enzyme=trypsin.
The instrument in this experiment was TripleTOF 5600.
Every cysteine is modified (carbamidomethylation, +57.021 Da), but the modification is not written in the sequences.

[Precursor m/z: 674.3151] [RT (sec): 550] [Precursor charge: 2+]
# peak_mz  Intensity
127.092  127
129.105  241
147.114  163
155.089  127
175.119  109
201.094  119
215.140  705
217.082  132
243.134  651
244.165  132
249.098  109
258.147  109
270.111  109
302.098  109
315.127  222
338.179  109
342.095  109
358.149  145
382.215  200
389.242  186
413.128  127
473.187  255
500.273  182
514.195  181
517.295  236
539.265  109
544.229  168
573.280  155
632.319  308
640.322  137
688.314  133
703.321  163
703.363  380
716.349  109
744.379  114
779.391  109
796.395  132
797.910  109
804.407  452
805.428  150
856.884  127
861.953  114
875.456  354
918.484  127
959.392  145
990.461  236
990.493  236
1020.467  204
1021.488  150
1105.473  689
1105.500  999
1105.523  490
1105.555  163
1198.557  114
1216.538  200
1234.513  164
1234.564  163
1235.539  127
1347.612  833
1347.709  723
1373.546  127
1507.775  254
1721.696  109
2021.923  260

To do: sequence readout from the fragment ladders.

A neutral mass of 1346.616 Da follows from the precursor at m/z 674.3151 with charge 2+.

From the C-terminus, the y series, with water plus one proton (19.018) as its origin:
y1 147.114: +128.096 = K
y3 389.242: +242.128 = a gap that may be E + L/I, or K + N (this step gives no order)
y4 517.295: +128.053 = Q
y5 632.319: +115.024 = D
y6 703.363: +71.044 = A
y7 804.407: +101.044 = T
y8 875.456: +71.049 = A
y10 1105.500: +230.044 = a mass that would fit D + D
The whole peptide (MH+) lies 242.12 above the last y ion, matching a gap that may be E + L/I, or K + N (this step gives no order)

b ladder from the N-terminus, baseline proton = 1.007:
b2 243.134: +242.127 = a gap that may be E + L/I, or K + N (this step gives no order)
b4 473.187: +230.053 = a mass that would fit D + D
b5 544.229: +71.042 = A
b? 959.392: +415.163 = an open gap
MH+ - H2O - last b ion: 370.22 = an open gap

That gives (242.127 Da)(230.053 Da)ATADQ(242.128 Da)K; these steps do not settle the rest.

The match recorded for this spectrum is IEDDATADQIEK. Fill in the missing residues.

IE weighs 242.127, for the gap of 242.127.
DD weighs 230.054, for the gap of 230.053.
IE weighs 242.127, for the gap of 242.128.
Calculated mass 1346.620 Da; observed 1346.616 Da.

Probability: 99%
Annotated peaks: 1105.500 = y10+, 215.140 = a2+, 243.134 = b2+, 804.407 = y7+, 703.363 = y6+, 875.456 = y8+, 632.319 = y5+, 473.187 = b4+, 517.295 = y4+, 990.461 = y9+, 315.127 = int(ADQ), 1216.538 = y11-H2O+, 389.242 = y3+, 500.273 = y4-NH3+, 544.229 = b5+, 147.114 = y1+, 1234.564 = y11+, 959.392 = b9+, 258.147 = y2-H2O+, 302.098 = int(DDA)